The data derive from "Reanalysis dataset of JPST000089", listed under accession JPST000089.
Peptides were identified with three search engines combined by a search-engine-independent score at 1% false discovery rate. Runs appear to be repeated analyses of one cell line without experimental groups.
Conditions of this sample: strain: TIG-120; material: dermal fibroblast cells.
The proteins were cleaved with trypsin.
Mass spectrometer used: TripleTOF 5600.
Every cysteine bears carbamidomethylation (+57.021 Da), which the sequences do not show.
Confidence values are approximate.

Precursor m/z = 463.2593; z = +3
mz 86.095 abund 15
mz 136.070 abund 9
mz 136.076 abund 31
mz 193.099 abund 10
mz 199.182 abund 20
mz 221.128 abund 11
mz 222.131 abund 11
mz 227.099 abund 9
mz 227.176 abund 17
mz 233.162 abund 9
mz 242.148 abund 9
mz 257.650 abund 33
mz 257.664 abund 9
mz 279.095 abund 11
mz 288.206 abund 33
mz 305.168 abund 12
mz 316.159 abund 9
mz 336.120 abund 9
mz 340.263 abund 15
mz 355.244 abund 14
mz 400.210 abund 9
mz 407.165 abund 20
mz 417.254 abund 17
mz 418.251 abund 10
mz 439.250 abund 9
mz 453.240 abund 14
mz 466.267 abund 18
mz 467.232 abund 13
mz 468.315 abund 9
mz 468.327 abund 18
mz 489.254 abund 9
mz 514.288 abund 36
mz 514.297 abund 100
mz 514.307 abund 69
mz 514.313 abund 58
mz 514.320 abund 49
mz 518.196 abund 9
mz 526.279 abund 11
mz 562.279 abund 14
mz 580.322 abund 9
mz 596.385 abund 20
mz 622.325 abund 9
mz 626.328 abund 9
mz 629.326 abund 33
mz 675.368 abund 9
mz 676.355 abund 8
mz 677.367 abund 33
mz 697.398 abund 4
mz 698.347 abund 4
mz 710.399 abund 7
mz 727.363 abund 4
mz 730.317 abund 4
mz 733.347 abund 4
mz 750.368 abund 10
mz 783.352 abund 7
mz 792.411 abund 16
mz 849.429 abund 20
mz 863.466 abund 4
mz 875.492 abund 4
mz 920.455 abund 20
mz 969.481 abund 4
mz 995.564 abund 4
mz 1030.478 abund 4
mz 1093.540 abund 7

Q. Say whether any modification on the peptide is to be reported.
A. Nope.

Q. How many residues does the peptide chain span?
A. Residue count: 12.

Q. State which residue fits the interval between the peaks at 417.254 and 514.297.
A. A gap of 97.043 fits proline (P), residue mass 97.053.

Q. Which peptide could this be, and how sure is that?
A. LLLQAGYDPELR
Confidence: near certain, 99%

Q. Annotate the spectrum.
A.
- 514.297: y4+
- 629.326: y5+
- 288.206: y2+
- 257.650: y4++
- 136.076: imm Y
- 199.182: a2+
- 920.455: y8+
- 407.165: int AGYD
- 596.385: b6+
- 849.429: y7+
- 227.176: b2+
- 417.254: y3+
- 792.411: y6+
- 340.263: b3+
- 86.095: imm L/I
- 418.251: y3+ isotope
- 336.120: int GYD
- 400.210: y3-NH3+
- 468.315: b4+
- 1030.478: y9-H2O+

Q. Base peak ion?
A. The signal at m/z 514.297 corresponds to y4+, namely the last 4 residues (PELR), charge 1+.